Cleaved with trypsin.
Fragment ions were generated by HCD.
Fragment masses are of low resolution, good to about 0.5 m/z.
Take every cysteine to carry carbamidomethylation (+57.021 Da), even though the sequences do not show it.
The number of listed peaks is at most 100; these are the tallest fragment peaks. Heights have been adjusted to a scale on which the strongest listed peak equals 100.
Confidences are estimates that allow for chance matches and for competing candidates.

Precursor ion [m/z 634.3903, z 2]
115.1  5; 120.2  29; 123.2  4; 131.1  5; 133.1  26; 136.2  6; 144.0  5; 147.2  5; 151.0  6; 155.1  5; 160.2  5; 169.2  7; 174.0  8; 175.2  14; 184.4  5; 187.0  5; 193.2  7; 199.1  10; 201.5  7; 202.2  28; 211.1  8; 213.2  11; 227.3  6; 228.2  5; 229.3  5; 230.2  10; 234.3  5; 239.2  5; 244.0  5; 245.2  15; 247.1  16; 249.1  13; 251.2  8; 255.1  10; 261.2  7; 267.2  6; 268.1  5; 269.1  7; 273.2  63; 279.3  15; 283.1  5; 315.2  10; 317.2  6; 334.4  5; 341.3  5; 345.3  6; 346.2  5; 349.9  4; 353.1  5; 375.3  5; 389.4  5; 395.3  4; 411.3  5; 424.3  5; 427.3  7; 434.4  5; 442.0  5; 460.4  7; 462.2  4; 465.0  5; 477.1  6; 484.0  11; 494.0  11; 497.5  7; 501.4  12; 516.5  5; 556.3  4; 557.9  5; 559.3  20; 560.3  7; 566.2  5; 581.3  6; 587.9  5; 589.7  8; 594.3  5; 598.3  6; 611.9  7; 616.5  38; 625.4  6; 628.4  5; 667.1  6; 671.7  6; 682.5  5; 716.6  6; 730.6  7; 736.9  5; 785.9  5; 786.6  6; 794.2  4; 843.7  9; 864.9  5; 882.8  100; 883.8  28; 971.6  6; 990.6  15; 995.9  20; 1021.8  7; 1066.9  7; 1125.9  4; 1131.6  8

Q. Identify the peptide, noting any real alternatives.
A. NSALPIIVLTAR
Confidence: firm

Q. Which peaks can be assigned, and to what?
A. [(175.2, "y1"), (460.4, "y4"), (559.3, "y5"), (882.8, "y8"), (995.9, "y9"), (202.2, "b2"), (273.2, "b3"), (255.1, "b3-H2O"), (174.0, "a2"), (245.2, "a3"), (560.3, "y5 isotope"), (883.8, "y8 isotope")]

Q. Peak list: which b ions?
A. b2 and b3.

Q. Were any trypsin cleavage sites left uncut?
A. Zero missed sites.

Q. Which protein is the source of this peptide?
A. DNA-binding response regulator (DR_2418, Q9RRR8), residues 72 to 83.

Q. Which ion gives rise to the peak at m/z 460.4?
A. Peak m/z 460.4 -> y4: the last 4 residues (LTAR), charge 1+.